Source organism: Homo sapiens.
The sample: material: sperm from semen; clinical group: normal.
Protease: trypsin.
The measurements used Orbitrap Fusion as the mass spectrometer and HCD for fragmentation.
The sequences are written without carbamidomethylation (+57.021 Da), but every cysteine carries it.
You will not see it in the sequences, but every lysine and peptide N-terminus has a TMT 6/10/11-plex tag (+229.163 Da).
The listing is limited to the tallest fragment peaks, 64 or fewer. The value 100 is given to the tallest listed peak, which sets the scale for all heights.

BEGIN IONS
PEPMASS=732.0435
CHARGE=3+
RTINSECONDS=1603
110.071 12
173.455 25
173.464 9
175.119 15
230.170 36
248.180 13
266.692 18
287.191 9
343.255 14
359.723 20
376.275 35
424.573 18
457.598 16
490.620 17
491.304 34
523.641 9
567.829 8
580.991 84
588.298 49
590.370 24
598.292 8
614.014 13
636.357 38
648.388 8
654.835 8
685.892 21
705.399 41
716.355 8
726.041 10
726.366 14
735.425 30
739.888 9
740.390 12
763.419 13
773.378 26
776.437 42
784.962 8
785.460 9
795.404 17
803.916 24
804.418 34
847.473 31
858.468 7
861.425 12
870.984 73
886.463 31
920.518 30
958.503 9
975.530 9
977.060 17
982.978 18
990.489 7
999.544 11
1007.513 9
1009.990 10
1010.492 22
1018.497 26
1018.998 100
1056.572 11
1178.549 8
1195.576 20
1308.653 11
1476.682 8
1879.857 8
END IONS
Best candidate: GWDQGLLGMCEGEKR (0.99)
Precursor mass error: +0.5 ppm | Intensity explained: 34% | Cleavages seen: 12 of 14 | Source protein: Peptidyl-prolyl cis-trans isomerase FKBP2 (FKBP2, P26885) | Protein's organism: Homo sapiens | Measured neutral mass: 2193.109 Da
Peak identities:
m/z 175.119: y1
m/z 230.170: tag ion
m/z 266.692: y2²⁺
m/z 287.191: b1
m/z 359.723: y4²⁺
m/z 588.298: b3
m/z 598.292: y8²⁺
m/z 654.835: y9²⁺
m/z 716.355: b4
m/z 726.041: prec-H2O³⁺
m/z 726.366: prec-NH3³⁺
m/z 739.888: y11²⁺
m/z 740.390: y11²⁺+i
m/z 773.378: b5
m/z 795.404: y12-NH3²⁺
m/z 803.916: y12²⁺
m/z 804.418: y12²⁺+i
m/z 858.468: a6
m/z 861.425: y13²⁺
m/z 886.463: b6
m/z 990.489: y6-NH3
m/z 999.544: b7
m/z 1007.513: y6
m/z 1056.572: b8
m/z 1178.549: y8-NH3
m/z 1195.576: y8
m/z 1308.653: y9
m/z 1476.682: b11